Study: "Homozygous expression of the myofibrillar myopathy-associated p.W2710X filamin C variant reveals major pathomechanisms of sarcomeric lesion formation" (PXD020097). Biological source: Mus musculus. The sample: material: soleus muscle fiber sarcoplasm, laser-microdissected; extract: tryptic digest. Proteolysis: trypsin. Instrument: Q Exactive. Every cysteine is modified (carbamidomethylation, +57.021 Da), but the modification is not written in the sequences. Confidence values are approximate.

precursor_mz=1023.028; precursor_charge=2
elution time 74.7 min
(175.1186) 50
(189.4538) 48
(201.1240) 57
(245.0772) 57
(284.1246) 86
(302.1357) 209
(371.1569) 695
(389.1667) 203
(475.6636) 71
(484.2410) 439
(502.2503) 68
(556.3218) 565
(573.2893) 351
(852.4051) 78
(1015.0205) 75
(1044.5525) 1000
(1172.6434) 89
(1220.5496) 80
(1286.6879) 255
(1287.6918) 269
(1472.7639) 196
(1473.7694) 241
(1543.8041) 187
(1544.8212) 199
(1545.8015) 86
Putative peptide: (+27.99)-SSVSLAWNKPIYDGGAPVR (prob. 85%); else another sequence or form (prob. 15%)
Molecular formula: C92H141N25O28
Calculated mass: 2044.0378 Da
Share of listed intensity explained: 88%
Bonds covered: 9 of 18
Protein: Titin (Ttn, A2ASS6)
Measured neutral mass: 2044.041 Da
Residues whose order the peaks leave open: S1-V3, P10-D13, G14-V18
Identified fragments:
* 175.1186 = y(1)+
* 556.3218 = y(6)+
* 1044.5525 = y(10)+
* 1172.6434 = y(11)+
* 1286.6879 = y(12)+
* 1472.7639 = y(13)+
* 1543.8041 = y(14)+
* 302.1357 = b(3)+
* 389.1667 = b(4)+
* 502.2503 = b(5)+
* 573.2893 = b(6)+
* 284.1246 = b(3)-H2O+
* 371.1569 = b(4)-H2O+
* 484.2410 = b(5)-H2O+
* 201.1240 = internal SL
* 1287.6918 = y(12)+ M+1
* 1473.7694 = y(13)+ M+1